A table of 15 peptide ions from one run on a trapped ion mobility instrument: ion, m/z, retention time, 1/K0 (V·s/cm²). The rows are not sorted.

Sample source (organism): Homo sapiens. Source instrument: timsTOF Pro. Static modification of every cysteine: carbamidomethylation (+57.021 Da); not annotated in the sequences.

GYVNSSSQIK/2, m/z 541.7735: 23.2 min, 1/K0 0.880
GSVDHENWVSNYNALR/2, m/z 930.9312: 49.3 min, 1/K0 1.115
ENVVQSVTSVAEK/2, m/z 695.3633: 52.2 min, 1/K0 0.988
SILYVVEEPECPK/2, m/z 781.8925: 60.4 min, 1/K0 1.099
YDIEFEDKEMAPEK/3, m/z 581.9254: 49.7 min, 1/K0 0.852
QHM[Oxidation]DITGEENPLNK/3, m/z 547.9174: 32.6 min, 1/K0 0.782
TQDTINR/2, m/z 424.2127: 3.3 min, 1/K0 0.760
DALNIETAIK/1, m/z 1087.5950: 56.3 min, 1/K0 1.281
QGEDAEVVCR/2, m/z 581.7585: 23.5 min, 1/K0 0.863
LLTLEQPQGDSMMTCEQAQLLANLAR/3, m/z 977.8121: 94.5 min, 1/K0 1.077
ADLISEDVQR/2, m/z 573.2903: 39.3 min, 1/K0 0.911
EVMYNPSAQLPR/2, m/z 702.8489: 49.8 min, 1/K0 1.003
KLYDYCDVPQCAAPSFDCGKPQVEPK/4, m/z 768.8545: 53.9 min, 1/K0 1.049
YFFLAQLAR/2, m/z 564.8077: 77.4 min, 1/K0 0.896
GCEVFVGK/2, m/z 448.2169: 29.1 min, 1/K0 0.790